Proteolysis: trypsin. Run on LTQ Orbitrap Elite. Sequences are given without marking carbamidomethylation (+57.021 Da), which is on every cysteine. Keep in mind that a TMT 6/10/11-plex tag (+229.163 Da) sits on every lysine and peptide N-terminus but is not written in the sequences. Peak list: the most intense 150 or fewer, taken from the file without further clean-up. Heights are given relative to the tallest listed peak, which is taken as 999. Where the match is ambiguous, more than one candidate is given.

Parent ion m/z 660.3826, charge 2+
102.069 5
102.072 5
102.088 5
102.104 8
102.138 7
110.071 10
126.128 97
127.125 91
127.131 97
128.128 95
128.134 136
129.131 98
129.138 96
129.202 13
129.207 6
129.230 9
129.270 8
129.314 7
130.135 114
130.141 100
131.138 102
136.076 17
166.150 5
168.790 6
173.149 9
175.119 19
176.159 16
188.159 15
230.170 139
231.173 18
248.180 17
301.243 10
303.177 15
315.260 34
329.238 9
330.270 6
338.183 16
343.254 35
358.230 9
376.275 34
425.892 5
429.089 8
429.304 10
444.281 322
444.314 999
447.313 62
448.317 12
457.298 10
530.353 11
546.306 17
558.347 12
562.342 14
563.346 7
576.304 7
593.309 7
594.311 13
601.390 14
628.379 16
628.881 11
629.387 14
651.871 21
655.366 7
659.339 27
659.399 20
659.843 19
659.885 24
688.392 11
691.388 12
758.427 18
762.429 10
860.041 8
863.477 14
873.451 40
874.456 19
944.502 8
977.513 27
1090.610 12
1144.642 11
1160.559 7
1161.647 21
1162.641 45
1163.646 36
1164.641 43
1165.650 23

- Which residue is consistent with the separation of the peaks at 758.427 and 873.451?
  Gap 115.024: aspartate (D), residue mass 115.027.

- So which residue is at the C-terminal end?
  Lysine (K).

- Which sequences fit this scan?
  LNTAEDAK, very strong, 99%

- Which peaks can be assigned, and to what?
  tag reporter 126.128 | tag reporter 127.125 | tag reporter 127.131 | tag reporter 128.128 | tag reporter 128.134 | tag reporter 129.131 | tag reporter 129.138 | tag reporter 130.135 | tag reporter 130.141 | tag reporter 131.138 | tag ion 230.170 | tag ion isotope 231.173 | a1 315.260 | b1 343.254 | y1 376.275 | a2 429.304 | y2 447.313 | y2 isotope 448.317 | b2 457.298 | a3 530.353 | b3 558.347 | y3 562.342 | y3 isotope 563.346 | precursor-NH3 2+ 651.871 | y4 691.388 | b5 758.427 | y5 762.429 | y6 863.477 | b6 873.451 | b6 isotope 874.456 | b7 944.502 | y7 977.513